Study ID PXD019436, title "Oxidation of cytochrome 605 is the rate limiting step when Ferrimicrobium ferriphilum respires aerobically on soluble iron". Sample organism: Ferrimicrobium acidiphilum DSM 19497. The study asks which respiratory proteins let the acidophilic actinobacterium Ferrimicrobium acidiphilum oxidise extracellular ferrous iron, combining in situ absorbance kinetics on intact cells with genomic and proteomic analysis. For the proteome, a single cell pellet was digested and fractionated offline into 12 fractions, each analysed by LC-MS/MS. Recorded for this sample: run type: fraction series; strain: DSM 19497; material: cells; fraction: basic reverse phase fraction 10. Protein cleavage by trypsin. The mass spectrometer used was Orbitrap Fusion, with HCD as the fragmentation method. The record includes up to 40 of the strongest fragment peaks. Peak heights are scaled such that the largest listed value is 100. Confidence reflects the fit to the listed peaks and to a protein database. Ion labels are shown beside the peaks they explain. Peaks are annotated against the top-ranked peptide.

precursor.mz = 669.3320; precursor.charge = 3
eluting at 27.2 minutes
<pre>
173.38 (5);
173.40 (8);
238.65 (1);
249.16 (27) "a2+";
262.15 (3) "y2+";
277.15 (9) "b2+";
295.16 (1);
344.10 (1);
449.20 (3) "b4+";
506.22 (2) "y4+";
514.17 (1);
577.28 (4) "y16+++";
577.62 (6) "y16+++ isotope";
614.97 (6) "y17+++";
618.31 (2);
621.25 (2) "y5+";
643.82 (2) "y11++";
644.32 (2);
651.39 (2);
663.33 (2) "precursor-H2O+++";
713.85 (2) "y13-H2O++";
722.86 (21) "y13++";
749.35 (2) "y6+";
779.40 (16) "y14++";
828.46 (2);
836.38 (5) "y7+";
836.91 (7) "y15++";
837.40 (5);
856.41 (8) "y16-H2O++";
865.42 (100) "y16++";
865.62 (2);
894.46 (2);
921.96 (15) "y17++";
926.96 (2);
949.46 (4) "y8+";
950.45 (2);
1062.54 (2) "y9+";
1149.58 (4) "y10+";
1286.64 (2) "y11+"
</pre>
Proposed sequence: YLGDIGTHSLLSKDDESR (0.99)
Modified residues: none
Calculated monoisotopic mass: 2004.9752 Da
Precursor error: -0.5 ppm
Share of listed intensity explained: 88%
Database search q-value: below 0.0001
Protein: RNA polymerase sigma factor (hrdB, A0A0D8FVI3)
Peptide ends: one end was not made by the enzyme
Residues the ladder does not order: G6-T7, D15-E16, S17-R18